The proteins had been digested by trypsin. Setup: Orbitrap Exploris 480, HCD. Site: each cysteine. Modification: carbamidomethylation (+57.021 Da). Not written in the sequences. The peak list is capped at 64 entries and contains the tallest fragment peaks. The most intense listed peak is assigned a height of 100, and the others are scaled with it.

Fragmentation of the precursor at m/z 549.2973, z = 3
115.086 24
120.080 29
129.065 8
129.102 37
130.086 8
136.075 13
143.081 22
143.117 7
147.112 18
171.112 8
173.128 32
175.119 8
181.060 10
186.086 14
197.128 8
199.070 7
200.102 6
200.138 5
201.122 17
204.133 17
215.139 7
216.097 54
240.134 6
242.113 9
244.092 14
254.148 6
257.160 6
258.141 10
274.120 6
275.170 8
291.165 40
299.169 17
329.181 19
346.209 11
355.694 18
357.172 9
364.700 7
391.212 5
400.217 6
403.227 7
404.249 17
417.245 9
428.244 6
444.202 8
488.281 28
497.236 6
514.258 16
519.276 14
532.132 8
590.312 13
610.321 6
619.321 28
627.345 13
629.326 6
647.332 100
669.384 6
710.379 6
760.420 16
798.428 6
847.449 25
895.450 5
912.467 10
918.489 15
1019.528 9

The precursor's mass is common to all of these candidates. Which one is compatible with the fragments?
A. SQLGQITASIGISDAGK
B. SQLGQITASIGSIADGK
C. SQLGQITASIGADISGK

Option C. Compare the matched b and y ions: 13 for A, 12 for B and 15 for C.

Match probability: 99%
Interpreted peaks: y1 147.112, y2 204.133, y3 291.165, y4 404.249, y5 519.276, y6 590.312, y7 647.332, y8 760.420, y9 847.449, y10 918.489, y11 1019.528, b2 216.097, b3 329.181, b5 514.258, b6 627.345, y1-H2O 129.102, y1-NH3 130.086, y7-H2O 629.326, b2-NH3 199.070, b5-NH3 497.236, b6-NH3 610.321, b7-H2O 710.379, internal GA 129.065, internal LG-CO 143.117, internal LG 171.112, internal SI-CO 173.128, internal GQ 186.086, internal IT-H2O 197.128, internal SI 201.122, internal IT 215.139, internal GAD 244.092, internal QLG 299.169, internal IGAD 357.172, internal GQIT 400.217
Probable second peptide in the scan: AAIDKAVENLMAAAQK, 3+, precursor 548.63. Ions: b2 143.081, y2 275.170, y3 346.209, y4 417.245, y5 488.281, y6 619.321, b8 798.428